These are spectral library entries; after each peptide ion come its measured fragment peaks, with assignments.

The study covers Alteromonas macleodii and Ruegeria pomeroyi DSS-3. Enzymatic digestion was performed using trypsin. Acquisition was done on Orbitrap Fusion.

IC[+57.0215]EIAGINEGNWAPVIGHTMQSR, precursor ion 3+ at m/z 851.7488
1444.719=14
1382.700=10 "y(12)+"
1246.622=16
1196.620=26 "y(11)+"
1180.553=23
1179.552=11
1145.572=19
1125.584=100 "y(10)+"
1019.655=13
998.505=87
983.982=7 "y(18)++"
939.549=11
929.462=16 "y(8)+"
816.377=33 "y(7)+"
759.356=8 "y(6)+"
722.864=14
622.300=9 "y(5)+"
582.361=40
563.295=12 "y(10)++"
521.248=7 "y(4)+"
474.202=12 "internal C[+57.0215]EIA"
442.278=10
403.164=52 "b(3)+"
390.207=7 "y(3)+"
312.155=16
300.157=8
290.080=21 "internal C[+57.0215]E"
282.145=14
274.122=30 "b(2)+"
257.095=7
246.127=7 "a(2)+"
244.093=7 "internal NE"
242.149=10 "internal IAG"
235.107=6
199.108=6
197.128=7 "internal PV"
183.113=8
175.119=10 "y(1)+"
171.113=12 "internal GI"
159.092=13 "imm W"
Estimated confidence: near certain, 99%

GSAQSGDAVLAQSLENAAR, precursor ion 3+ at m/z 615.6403
1072.574=22 "y(10)+"
1046.598=11
959.489=49 "y(9)+"
945.551=13
888.452=51 "y(8)+"
874.514=29
871.430=25 "y(8)-NH3+"
870.440=13 "y(8)-H2O+"
773.341=26 "b(9)+"
760.393=100 "y(7)+"
755.330=17 "b(9)-H2O+"
742.379=10 "y(7)-H2O+"
711.450=30
674.270=11 "b(8)+"
673.362=45 "y(6)+"
656.256=10
612.381=28
560.278=70 "y(5)+"
543.266=9
499.298=41
442.155=10
435.724=17 "y(8)-H2O++"
431.237=40 "y(4)+"
430.193=13
331.124=15 "internal SGDA"
317.193=12 "y(3)+"
287.135=9 "internal SAQ"
269.124=9 "internal SAQ-H2O"
268.165=10
260.087=10 "internal SGD"
246.156=12 "y(2)+"
233.124=10
216.098=14 "b(3)+"
200.103=30 "internal AQ"
198.087=28 "b(3)-H2O+"
185.128=22 "internal LA"
183.076=9
175.119=26 "y(1)+"
173.128=11
157.133=14 "internal LA-CO"
Estimated confidence: near certain, 99%